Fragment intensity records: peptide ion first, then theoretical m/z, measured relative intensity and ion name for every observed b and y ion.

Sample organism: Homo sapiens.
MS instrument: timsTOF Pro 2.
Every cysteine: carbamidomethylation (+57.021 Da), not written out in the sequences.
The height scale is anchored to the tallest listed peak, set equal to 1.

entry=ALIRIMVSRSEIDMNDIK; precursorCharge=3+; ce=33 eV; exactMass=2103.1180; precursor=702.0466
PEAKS
260.197/0.63 [y2]
424.713/0.58 [y7^2]
520.823/0.55 [b9^2]
610.801/0.52 [y10^2]
620.307/0.37 [y5]
628.861/0.53 [b11^2]
703.851/0.60 [y12^2]
742.916/0.69 [b13^2]
769.371/0.29 [y13^2]
797.507/0.32 [b7]
808.437/0.32 [b14^2]
848.418/1.00 [y7]
865.458/0.32 [b15^2]
922.971/0.83 [b16^2]
960.506/0.26 [y16^2]
977.461/0.52 [y8]
979.514/0.34 [b17^2]

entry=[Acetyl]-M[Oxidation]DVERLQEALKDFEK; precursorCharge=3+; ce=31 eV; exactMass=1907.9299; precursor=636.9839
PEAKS
305.080/0.82 [b2]
404.149/0.33 [b3]
423.224/0.61 [y3]
425.737/0.56 [y7^2]
465.721/0.53 [b7^2]
530.242/1.00 [b8^2]
538.251/0.44 [y4]
565.761/0.61 [b9^2]
610.830/0.20 [y10^2]
622.303/0.83 [b10^2]
666.346/0.63 [y5]
686.350/0.49 [b11^2]
688.880/0.53 [y11^2]
689.292/0.36 [b5]
753.402/0.57 [y12^2]
779.430/0.31 [y6]
802.376/0.47 [b6]
802.936/0.45 [y13^2]
817.398/0.41 [b13^2]
850.467/0.27 [y7]
860.449/0.69 [y14^2]
930.435/0.34 [b7]
979.509/0.05 [y8]
1059.478/0.41 [b8]
1107.568/0.11 [y9]
1243.599/0.06 [b10]

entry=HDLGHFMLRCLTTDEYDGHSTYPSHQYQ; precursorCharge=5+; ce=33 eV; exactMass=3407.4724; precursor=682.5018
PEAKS
280.632/0.91 [b5^2]
310.140/0.28 [y2]
354.167/0.56 [b6^2]
423.199/1.00 [b4]
476.229/0.55 [b8^2]
560.258/0.22 [b5]
575.257/0.91 [y4]
634.295/0.73 [b10^2]
652.786/0.90 [y11^2]
662.289/0.13 [y5]
690.837/0.50 [b11^2]
707.326/0.59 [b6]
710.300/0.85 [y12^2]
741.361/0.30 [b12^2]
759.342/0.42 [y6]
791.831/0.81 [y13^2]
913.866/0.48 [y15^2]
913.919/0.76 [b15^2]
922.405/0.49 [y7]
1023.453/0.13 [y8]
1052.964/0.82 [b17^2]